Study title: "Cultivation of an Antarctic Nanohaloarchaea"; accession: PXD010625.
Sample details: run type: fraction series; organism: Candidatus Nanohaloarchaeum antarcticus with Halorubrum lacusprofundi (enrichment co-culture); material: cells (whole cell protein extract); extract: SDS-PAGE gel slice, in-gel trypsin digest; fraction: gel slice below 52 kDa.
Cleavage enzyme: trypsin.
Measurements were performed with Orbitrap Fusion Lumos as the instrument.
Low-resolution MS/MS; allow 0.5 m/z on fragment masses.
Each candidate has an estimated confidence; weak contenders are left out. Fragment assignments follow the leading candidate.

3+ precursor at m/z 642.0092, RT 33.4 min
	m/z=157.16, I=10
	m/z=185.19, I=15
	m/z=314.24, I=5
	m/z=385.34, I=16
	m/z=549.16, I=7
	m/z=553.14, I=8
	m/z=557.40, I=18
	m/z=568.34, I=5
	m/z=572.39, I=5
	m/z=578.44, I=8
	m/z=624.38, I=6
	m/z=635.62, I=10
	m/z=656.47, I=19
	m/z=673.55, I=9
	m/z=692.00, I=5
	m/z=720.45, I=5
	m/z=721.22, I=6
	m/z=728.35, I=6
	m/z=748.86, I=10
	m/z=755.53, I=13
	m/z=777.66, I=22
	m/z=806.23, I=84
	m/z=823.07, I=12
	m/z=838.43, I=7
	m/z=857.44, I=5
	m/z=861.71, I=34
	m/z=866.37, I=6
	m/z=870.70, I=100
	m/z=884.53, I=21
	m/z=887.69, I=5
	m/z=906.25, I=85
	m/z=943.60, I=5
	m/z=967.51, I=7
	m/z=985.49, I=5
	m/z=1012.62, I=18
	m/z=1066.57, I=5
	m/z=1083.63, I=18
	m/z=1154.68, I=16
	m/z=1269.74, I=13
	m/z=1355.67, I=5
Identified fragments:
| m/z | ion |
|---|---|
| 385.34 | y3 |
| 557.40 | y5 |
| 656.47 | y6 |
| 755.53 | y7 |
| 884.53 | y8 |
| 1012.62 | y9 |
| 1083.63 | y10 |
| 1154.68 | y11 |
| 1269.74 | y12 |
| 635.62 | y12++ |
| 692.00 | y13++ |
| 720.45 | y14++ |
| 748.86 | y15++ |
| 777.66 | y16++ |
| 806.23 | y17++ |
| 870.70 | y18++ |
| 906.25 | y19++ |
| 185.19 | b2 |
| 314.24 | b3 |
| 1066.57 | y10-NH3 |
| 861.71 | y18-H2O++ |
| 157.16 | a2 or y1-H2O |
Candidates:
1. IAEGGGGLDAAKEVVGDLPR	very high
Mods: none
Elemental formula: C82H138N24O29
Theoretical neutral mass: 1923.0062 Da
Error: -0.2 ppm
Matched intensity: 82%
Backbone bonds with an ion: 16 of 19